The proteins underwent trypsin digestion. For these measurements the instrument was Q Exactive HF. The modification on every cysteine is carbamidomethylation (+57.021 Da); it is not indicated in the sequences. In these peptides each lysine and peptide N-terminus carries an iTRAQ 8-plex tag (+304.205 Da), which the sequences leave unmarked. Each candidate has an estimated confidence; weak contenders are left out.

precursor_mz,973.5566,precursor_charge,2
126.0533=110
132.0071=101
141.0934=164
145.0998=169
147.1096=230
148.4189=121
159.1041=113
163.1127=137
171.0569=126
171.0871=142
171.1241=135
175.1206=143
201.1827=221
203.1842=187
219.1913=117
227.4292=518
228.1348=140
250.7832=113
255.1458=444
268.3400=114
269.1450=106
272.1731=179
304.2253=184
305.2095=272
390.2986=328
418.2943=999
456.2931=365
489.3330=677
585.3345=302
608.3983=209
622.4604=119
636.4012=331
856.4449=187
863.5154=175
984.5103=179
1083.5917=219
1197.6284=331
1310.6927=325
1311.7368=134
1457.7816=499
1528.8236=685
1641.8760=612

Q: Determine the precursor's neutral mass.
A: 1945.099 Da = 2 × (m/z − 1.00728).

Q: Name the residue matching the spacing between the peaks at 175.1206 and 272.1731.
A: Here the gap is 97.0525, a match for proline (P) with its residue mass of 97.0528.

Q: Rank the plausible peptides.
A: LAFLNVQAAEEALPR (prob. 99%)

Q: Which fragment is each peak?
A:
m/z 175.1206: y1
m/z 228.1348: int. LN
m/z 255.1458: y2-17
m/z 272.1731: y2
m/z 390.2986: a1
m/z 418.2943: b1
m/z 456.2931: y4
m/z 489.3330: b2
m/z 585.3345: y5
m/z 608.3983: a3
m/z 636.4012: b3
m/z 856.4449: y8
m/z 863.5154: b5
m/z 984.5103: y9
m/z 1083.5917: y10
m/z 1197.6284: y11
m/z 1310.6927: y12
m/z 1457.7816: y13
m/z 1528.8236: y14

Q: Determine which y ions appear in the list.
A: y1, y2, y4, y5, y8, y9, y10, y11, y12, y13 and y14.

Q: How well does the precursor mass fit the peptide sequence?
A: The calculated m/z comes out at 973.5543, for an error of +2.4 ppm.